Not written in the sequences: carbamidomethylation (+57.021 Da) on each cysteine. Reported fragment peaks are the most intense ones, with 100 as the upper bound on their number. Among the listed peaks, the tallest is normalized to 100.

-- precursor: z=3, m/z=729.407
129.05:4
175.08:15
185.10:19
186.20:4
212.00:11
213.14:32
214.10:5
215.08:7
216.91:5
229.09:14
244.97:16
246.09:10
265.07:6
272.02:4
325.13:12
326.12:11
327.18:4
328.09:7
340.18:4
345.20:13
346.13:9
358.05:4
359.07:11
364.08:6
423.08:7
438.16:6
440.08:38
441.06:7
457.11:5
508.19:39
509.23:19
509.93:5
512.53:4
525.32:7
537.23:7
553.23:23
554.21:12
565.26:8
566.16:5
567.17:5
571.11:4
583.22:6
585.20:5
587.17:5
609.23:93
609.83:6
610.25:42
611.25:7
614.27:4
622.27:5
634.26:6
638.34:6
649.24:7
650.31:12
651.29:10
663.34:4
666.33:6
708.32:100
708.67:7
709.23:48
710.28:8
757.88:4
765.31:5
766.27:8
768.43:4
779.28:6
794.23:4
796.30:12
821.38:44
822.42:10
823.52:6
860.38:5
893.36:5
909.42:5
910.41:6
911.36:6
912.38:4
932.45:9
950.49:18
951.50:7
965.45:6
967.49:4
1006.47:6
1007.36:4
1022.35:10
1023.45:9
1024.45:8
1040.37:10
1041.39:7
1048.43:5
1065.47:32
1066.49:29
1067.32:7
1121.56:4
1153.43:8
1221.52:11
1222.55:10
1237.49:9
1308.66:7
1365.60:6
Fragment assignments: y1 = 175.08, a2 = 185.10, b2 = 213.14, y2-NH3 = 229.09, y2 = 246.09, y3-NH3 = 328.09, y3 = 345.20, y4 = 508.19, b5 = 537.23, y5 = 609.23, b6 = 650.31, y6 = 708.32, b7 = 765.31, y7 = 821.38, y7 isotope = 822.42, y8-H2O = 932.45, y8 = 950.49, y8 isotope = 951.50, b9 = 965.45, b19^2 = 1006.47, y9-NH3 = 1048.43, y9 = 1065.47, b11 = 1121.56, y11 = 1221.52, y11 isotope = 1222.55, y12 = 1308.66, b13 = 1365.60
Proposed peptide: LVLPNLDLSGVDELVTYVAR
P(correct): 0.99
PTMs: none
Molecular formula: C99H164N24O31
Calculated mass: 2185.1994 Da
Share of listed intensity explained: 46%
Cleavages seen: 15 of 19
From protein: Glycosyl transferase, group 1 (Tery_1356, Q116A5)
Location: 202-221
Observed mass: 2185.199 Da
Order not fixed by the main ion series: L1-V2, L3-N5, G10-V11

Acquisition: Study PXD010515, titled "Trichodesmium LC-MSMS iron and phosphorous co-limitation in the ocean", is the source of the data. The sample is from Trichodesmium erythraeum IMS101. The sample: strain: IMS101. Cleavage enzyme: trypsin. These spectra were measured on Orbitrap Fusion. Fragment tolerance: 0.5 m/z.